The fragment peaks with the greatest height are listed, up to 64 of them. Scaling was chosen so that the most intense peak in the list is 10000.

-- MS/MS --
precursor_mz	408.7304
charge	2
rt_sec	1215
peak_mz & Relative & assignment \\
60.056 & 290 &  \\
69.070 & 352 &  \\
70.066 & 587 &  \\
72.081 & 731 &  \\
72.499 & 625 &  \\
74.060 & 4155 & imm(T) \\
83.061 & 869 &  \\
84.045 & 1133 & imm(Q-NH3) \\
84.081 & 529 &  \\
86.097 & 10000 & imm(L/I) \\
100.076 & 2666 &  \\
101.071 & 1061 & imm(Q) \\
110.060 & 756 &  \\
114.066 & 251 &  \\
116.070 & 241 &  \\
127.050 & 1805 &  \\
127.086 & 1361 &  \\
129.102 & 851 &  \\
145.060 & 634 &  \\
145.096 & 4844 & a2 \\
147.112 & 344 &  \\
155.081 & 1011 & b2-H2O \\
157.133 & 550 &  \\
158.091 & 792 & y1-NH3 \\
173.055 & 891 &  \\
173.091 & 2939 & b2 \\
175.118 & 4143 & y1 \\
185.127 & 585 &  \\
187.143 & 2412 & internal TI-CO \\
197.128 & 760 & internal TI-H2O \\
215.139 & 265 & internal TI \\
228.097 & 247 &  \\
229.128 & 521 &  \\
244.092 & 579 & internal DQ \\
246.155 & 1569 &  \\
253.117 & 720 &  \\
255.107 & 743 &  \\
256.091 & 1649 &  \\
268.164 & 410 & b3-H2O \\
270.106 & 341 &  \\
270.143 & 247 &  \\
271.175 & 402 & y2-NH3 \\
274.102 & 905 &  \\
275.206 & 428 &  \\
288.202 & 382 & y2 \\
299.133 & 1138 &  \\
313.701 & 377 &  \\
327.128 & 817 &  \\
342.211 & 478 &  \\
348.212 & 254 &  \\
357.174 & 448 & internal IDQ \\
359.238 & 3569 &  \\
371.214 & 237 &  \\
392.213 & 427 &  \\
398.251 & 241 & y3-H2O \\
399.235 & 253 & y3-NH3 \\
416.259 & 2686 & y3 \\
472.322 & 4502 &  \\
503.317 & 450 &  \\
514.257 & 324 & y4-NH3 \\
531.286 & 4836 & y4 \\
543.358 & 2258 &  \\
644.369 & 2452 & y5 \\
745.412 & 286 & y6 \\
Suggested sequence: ATIDQIR
Certainty: 0.99
Modified residues: none
Chemical formula: C34H61N11O12
Backbone bonds with an ion: 6 of 6
Protein match: 4-hydroxy-3-methylbut-2-en-1-yl diphosphate synthase (flavodoxin) (ispG, A0A0K2G879)
Protein's organism: Nitrospira moscoviensis
Neutral mass: 815.446 Da
Order taken from the database: none

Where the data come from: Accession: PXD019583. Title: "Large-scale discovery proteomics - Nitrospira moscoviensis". The origin of the sample is Nitrospira moscoviensis. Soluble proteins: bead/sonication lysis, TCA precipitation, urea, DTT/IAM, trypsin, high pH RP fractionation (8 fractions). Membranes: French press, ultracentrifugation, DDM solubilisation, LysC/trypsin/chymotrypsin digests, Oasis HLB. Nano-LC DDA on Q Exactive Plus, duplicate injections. Sample conditions: run type: fraction series; strain: M-1; genome: NZ_CP011801.1; material: cells; medium: NOB mineral salts medium with nitrite; setting: membrane bioreactor, steady state; extract: soluble protein fraction, high pH reversed-phase fractionated; fraction: high pH fraction 2. The proteins were cleaved with trypsin.